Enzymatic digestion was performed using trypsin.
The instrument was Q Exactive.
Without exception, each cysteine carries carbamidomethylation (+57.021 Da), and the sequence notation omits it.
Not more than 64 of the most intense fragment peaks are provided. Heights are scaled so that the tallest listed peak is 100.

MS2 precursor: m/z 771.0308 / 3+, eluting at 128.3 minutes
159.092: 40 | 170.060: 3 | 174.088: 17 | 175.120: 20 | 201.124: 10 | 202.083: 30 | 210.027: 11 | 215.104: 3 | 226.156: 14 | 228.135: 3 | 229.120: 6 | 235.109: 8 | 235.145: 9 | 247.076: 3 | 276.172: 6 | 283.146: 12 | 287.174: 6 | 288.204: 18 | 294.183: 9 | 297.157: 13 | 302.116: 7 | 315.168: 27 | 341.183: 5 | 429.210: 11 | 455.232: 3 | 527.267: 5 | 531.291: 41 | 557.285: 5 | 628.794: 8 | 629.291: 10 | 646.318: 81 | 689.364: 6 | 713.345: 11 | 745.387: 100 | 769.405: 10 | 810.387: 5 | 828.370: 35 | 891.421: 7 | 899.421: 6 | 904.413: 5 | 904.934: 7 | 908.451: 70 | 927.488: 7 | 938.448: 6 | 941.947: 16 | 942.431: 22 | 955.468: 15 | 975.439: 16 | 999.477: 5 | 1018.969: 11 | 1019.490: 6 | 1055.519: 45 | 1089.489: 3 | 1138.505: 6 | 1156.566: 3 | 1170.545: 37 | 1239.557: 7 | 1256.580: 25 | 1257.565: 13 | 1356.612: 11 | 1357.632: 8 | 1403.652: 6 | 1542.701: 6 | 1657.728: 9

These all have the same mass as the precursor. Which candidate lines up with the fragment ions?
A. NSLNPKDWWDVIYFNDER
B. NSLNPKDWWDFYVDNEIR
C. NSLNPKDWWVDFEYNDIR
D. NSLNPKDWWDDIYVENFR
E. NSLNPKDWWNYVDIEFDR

Answer: B (NSLNPKDWWDFYVDNEIR). Matched b and y ions by option: 13 for A, 18 for B, 12 for C, 14 for D and 11 for E.

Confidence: 99%
Interpreted peaks: 745.39 y(6); 646.32 y(5); 908.45 y(7); 1055.52 y(8); 531.29 y(4); 159.09 imm. W; 1170.55 y(9); 828.37 internal PKDWWD; 202.08 b(2); 315.17 b(3); 1256.58 b(10); 175.12 y(1); 288.20 y(2); 174.09 a(2); 941.95 y(14) 2+; 955.47 b(8); 226.16 internal PK; 297.16 b(3)-H2O; 713.35 internal PKDWW; 429.21 b(4); 629.29 y(5)-NH3; 201.12 internal SL; 1657.73 y(12); 628.79 b(10) 2+; 1239.56 b(10)-NH3; 891.42 y(7)-NH3; 302.12 internal DW; 1542.70 y(11); 1403.65 b(11); 938.45 b(8)-NH3; 287.17 a(3); 527.27 internal PKDW; 341.18 internal PKD; 228.14 internal LN; 215.10 internal VD